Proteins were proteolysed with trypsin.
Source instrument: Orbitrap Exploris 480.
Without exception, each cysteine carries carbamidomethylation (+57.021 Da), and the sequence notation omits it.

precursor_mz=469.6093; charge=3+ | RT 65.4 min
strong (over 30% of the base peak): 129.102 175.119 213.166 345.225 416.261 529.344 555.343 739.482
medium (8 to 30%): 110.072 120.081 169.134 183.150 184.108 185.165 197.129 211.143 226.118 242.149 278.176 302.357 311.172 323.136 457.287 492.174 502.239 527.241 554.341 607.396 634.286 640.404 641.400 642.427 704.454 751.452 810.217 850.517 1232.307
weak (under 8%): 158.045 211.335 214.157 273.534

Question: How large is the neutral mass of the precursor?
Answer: The expression (m/z − 1.00728) × 3 evaluates to 1405.806 Da.

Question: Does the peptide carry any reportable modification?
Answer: No, nothing to report.

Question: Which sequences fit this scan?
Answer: NPVDNKPLIAGLR (0.99)

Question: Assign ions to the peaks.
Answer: 169.134 is int(PV-CO) | 175.119 is y1 | 183.150 is int(PL-CO) | 184.108 is a2 | 197.129 is int(PV) | 211.143 is int(PL) | 242.149 is int(IAG) | 311.172 is b3 | 345.225 is y3 | 416.261 is y4 | 529.344 is y5 | 642.427 is y6 | 739.482 is y7

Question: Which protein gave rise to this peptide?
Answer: Coenzyme Q-binding protein COQ10, mitochondrial (COQ10, Q08058), residues 85 to 97.